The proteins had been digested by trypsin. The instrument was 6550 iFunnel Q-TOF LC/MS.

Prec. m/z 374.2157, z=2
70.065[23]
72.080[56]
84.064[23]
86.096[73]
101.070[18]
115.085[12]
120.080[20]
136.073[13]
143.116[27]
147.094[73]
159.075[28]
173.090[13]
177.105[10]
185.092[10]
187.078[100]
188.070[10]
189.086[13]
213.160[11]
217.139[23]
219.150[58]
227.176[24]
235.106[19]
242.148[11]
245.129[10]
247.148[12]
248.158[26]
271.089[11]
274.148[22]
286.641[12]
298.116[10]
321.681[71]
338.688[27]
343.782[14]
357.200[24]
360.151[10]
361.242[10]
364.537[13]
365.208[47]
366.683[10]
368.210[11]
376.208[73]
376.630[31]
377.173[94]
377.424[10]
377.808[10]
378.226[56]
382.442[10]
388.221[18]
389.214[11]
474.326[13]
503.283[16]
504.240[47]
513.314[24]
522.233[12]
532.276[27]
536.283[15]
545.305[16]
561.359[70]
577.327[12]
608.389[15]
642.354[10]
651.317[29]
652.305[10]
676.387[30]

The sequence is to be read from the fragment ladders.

The neutral mass of the precursor (m/z 374.2157, 2+) is 746.417 Da.

y ions read from the C-terminal end; the starting point is water plus a proton (19.018):
y2 248.158: +229.140 = a gap, perhaps K + T
y3 361.242: +113.084 = L/I
y4 474.326: +113.084 = L/I
y5 561.359: +87.033 = S
y6 676.387: +115.028 = D
Interval from the last y ion to the full peptide (MH+): 71.04 = A

What the steps support is ADSLL{229.140}; they leave the rest open. Any L could be I.

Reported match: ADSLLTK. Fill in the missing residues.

- TK: calculated 229.143, observed 229.140
Its calculated mass is 746.417 Da, and the precursor gives 746.417.

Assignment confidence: confident
Peak annotations:
mz,ion
86.096,imm L/I
561.359,y5
365.208,precursor-H2O 2+
676.387,y6
159.075,a2
248.158,y2
474.326,y4
361.242,y3